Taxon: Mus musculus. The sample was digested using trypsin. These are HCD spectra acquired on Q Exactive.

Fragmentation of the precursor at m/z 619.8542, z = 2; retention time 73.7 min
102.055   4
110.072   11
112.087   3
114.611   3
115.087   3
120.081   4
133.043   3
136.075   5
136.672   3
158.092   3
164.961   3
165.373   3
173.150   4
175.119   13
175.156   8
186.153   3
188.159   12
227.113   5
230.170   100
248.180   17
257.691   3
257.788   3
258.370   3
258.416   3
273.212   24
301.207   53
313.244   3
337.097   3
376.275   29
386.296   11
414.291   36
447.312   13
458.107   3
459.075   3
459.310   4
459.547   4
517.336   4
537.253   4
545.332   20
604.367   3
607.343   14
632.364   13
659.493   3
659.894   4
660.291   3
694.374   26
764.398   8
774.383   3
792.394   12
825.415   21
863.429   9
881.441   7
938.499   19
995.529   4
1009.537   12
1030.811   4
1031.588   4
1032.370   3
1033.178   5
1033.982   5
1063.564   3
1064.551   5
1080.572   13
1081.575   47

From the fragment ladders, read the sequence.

Precursor m/z = 619.8542, charge = 2+, neutral mass = 1237.694 Da.

With water plus a proton (19.018) as the starting point, the y ladder from the C-terminus reads:
y1 376.275: +357.257 = K(+229.16)
y2 447.312: +71.037 = A
y3 607.343: +160.031 = C(+57.02)
y4 694.374: +87.031 = S
y5 825.415: +131.041 = M
y6 938.499: +113.084 = L/I
From: last y ion; to: whole peptide (MH+); difference: 300.20 = A with the terminal +229.16

b series, N-terminal end first, starting from the mass of a proton (1.007):
b1 301.207: +300.200 = A with the terminal +229.16
b2 414.291: +113.084 = L/I
b3 545.332: +131.041 = M
b4 632.364: +87.032 = S
b5 792.394: +160.030 = C(+57.02)
b6 863.429: +71.035 = A
Last b -> MH+ - H2O (whole peptide): 357.26 = K(+229.16)

Match: [+229.1629]-ALMSC[+57.0215]AK[+229.1629], calculated mass 1237.693 Da. Caveat: nothing in these steps tells L from I.

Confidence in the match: 99%
Interpreted peaks:
- 230.170: intact tag
- 301.207: b1
- 414.291: b2
- 376.275: y1
- 694.374: y4
- 273.212: a1
- 825.415: y5
- 545.332: b3
- 938.499: y6
- 607.343: y3
- 632.364: b4
- 447.312: y2
- 792.394: b5
- 386.296: a2
- 863.429: b6
- 764.398: a5
- 517.336: a3
- 604.367: a4
- 133.043: immonium C(cam)
- 774.383: b5-H2O